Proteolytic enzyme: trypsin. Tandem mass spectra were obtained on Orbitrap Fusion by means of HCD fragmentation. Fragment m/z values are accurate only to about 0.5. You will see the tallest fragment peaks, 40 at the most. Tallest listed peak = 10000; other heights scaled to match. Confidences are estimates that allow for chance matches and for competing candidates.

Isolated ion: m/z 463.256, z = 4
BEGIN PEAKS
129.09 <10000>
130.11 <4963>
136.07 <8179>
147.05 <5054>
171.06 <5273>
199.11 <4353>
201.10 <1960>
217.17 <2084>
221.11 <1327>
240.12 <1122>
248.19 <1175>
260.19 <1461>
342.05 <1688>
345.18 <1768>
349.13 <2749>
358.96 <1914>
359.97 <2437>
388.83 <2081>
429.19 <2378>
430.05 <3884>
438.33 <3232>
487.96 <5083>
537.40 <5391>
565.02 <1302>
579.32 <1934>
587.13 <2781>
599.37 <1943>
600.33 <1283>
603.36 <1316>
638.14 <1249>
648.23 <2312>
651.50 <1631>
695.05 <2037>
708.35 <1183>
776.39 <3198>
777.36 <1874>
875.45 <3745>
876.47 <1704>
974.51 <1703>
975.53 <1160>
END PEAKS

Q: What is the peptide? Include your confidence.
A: {"YGQISEVVVVKDRETK": 0.99}

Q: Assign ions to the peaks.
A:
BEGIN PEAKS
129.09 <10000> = y1-H2O
130.11 <4963> = unknown
136.07 <8179> = imm Y
147.05 <5054> = y1
171.06 <5273> = unknown
199.11 <4353> = unknown
201.10 <1960> = unknown
217.17 <2084> = unknown
221.11 <1327> = b2
240.12 <1122> = unknown
248.19 <1175> = y2
260.19 <1461> = unknown
342.05 <1688> = unknown
345.18 <1768> = unknown
349.13 <2749> = b3
358.96 <1914> = unknown
359.97 <2437> = unknown
388.83 <2081> = y6++
429.19 <2378> = unknown
430.05 <3884> = unknown
438.33 <3232> = y7++
487.96 <5083> = y8++
537.40 <5391> = y9++
565.02 <1302> = unknown
579.32 <1934> = unknown
587.13 <2781> = y10++
599.37 <1943> = unknown
600.33 <1283> = unknown
603.36 <1316> = unknown
638.14 <1249> = unknown
648.23 <2312> = y5
651.50 <1631> = y11++
695.05 <2037> = y12++
708.35 <1183> = unknown
776.39 <3198> = y6
777.36 <1874> = unknown
875.45 <3745> = y7
876.47 <1704> = unknown
974.51 <1703> = y8
975.53 <1160> = unknown
END PEAKS

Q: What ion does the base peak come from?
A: The peak at m/z 129.09 is the ion y1-H2O, which here means the last residue (K), charge 1+ after loss of water.

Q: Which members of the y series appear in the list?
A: y1, y2, y5, y6, y7, y8, y9, y10, y11 and y12.